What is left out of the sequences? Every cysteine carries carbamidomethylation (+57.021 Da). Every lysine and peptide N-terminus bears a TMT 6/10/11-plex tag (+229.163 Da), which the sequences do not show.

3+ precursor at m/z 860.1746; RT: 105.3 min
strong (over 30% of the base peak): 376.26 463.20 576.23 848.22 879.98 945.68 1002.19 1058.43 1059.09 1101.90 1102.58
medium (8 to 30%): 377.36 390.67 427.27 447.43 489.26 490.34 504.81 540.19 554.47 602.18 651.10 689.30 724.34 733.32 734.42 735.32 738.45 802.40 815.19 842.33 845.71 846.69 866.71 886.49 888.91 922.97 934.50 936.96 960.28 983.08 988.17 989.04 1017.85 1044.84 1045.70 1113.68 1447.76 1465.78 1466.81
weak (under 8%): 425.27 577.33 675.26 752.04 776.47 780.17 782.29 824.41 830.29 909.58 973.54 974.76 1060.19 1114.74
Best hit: ILSTELSEESFPTLLLISK, near certain
Molecular formula: C113[13C]8H202N22[15N]2O36
Calculated monoisotopic mass: 2577.4923 Da
Explained intensity: 60%
Backbone bonds with an ion: 10 of 18
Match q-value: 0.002
Protein: Kinetochore-associated protein 1 (KNTC1, P50748)
Taxon: Homo sapiens
Measured neutral mass: 2577.502 Da
Labelled peaks: 376.26 = y1, 377.36 = y1 isotope, 463.20 = y2, 576.23 = y3, 577.33 = y3 isotope, 689.30 = y4, 724.34 = b11-H2O 2+, 733.32 = b11 2+, 782.29 = b12 2+, 802.40 = y5, 879.98 = b14-H2O 2+, 886.49 = b6, 888.91 = b14 2+, 945.68 = b15 2+, 973.54 = b7, 1002.19 = b16 2+, 1058.43 = b17 2+, 1101.90 = b18 2+, 1102.58 = b8, 1113.68 = y8, 1114.74 = y8 isotope, 1447.76 = b11-H2O, 1465.78 = b11, 1466.81 = b11 isotope

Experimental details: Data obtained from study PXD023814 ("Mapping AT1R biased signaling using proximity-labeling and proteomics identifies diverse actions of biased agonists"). The sample material stems from Homo sapiens. Experimental condition: material: cells (streptavidin-enriched proximity-labeled proteins); genotype: doxycycline-inducible AT1R-APEX overexpression; extract: biotin-streptavidin enrichment; method: TMT multiplexed labeling, Orbitrap. Proteolysis was carried out with trypsin. How were the ions fragmented? By CID. Fragment tolerance: 0.5 m/z.